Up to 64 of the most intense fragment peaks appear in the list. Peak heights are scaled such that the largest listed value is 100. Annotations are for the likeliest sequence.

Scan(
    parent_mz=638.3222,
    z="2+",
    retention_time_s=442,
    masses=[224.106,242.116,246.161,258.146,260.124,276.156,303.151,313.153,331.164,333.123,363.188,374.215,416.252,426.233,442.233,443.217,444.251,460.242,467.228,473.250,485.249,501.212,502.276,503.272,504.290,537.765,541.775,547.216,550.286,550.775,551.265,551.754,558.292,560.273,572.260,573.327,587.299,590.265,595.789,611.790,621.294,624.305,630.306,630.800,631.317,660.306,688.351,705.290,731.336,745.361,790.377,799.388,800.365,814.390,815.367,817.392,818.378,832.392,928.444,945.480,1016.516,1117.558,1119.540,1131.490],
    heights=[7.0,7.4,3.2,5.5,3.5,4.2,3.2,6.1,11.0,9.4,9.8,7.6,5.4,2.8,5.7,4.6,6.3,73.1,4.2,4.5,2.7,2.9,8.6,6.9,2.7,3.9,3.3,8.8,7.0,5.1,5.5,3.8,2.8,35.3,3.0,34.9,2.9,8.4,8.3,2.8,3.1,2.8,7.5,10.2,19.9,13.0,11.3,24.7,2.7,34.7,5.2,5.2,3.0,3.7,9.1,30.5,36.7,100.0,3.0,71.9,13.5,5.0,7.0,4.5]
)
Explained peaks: 832.392 y7 | 945.480 y8 | 745.361 y6 | 631.317 y5 | 1016.516 y9 | 331.164 b4 | 815.367 y7-NH3 | 502.276 y4 | 374.215 y3 | 242.116 b3-H2O | 550.286 y10-H2O^2 | 444.251 b5 | 313.153 b4-H2O | 416.252 a5 | 550.775 y10-NH3^2 | 1117.558 y10 | 473.250 y8^2 | 814.390 y7-H2O | 260.124 b3 | 246.161 y2 | 928.444 y8-NH3 | 426.233 b5-H2O | 485.249 y4-NH3
Candidate sequences:
- ASTALSNEQQAR (confident)
Modifications: none
Chemical formula: C50H86N18O21
Cleavages seen: 9 of 11
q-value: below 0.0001
Organism: Homo sapiens
Neutral mass: 1274.630 Da
Looks chimeric with: SAC(pam)KEDIPSEK [z=2] - 276.156 y2 | 333.123 b3 | 363.188 y3 | 460.242 y4 | 573.327 y5 | 590.265 b5 | 688.351 y6 | 705.290 b6 | 817.392 y7 | 818.378 b7 | 1119.540 y9

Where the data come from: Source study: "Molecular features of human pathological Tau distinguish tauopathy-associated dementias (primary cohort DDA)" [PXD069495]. Source organism: Homo sapiens. Sample details: material: cerebral cortex; clinical group: Alzheimer disease; extract: sarkosyl-insoluble fraction. Digestion: trypsin. Source instrument: timsTOF Pro.